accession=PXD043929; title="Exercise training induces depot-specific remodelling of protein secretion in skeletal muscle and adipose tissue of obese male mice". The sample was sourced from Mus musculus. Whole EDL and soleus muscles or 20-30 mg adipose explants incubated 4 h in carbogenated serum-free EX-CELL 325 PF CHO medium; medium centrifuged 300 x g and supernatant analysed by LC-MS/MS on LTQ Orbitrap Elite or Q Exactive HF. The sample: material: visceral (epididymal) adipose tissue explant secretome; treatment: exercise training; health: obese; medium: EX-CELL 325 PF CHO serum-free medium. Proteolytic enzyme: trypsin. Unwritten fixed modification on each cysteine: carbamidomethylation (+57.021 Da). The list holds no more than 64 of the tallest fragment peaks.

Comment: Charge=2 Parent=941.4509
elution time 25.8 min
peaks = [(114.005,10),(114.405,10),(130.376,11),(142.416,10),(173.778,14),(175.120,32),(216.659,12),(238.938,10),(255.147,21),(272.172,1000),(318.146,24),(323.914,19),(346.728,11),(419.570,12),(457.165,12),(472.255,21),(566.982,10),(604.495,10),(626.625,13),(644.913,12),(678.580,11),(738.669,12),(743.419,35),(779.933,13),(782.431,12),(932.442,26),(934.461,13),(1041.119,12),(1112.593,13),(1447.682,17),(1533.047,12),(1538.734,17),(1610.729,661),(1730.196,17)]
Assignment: FSTVTGESGSADTVRDPR
Confidence: uncertain
Neutral mass: 1880.887 Da
Matched peaks:
175.12 → y1
255.15 → y2-NH3
272.17 → y2
318.15 → b3-H2O
472.26 → int. DTVR
743.42 → y6
932.44 → p-H2O²⁺
1447.68 → y14
1610.73 → b16